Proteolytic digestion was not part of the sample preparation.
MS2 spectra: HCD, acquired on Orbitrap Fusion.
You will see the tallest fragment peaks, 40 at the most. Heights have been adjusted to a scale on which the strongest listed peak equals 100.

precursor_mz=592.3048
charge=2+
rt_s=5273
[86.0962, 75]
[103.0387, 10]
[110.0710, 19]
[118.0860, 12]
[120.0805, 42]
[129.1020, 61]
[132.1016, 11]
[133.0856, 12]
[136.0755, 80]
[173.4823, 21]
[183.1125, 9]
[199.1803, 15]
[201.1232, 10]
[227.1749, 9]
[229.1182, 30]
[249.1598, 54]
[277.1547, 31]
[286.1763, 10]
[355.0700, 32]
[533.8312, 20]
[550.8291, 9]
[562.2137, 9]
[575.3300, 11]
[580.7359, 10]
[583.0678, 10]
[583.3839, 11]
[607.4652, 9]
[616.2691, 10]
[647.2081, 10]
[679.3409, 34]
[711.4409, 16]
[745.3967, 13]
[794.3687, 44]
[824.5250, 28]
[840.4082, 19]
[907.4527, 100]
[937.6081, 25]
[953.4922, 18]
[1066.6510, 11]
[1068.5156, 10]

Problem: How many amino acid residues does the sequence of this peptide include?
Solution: Residue count: 9.

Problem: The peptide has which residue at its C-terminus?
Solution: L/I, that is, leucine or isoleucine.

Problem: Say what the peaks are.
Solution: 132.10 y1 +L; 679.34 y5; 794.37 y6 +D; 907.45 y7 +L; 277.15 b2 +YL; 249.16 a2; 199.18 internal-LL-CO; 201.12 internal-LD-CO; 227.17 internal-LL; 229.12 internal-LD; 86.10 immonium L/I; 120.08 immonium F; 136.08 immonium Y

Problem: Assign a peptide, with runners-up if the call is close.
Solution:
  YLLDFEDRL: 99%
Probable second peptide in the scan: KLLEVQILEV (2+), giving 118.09 y1; 583.38 b5; 711.44 b6; 824.53 b7; 937.61 b8; 1066.65 b9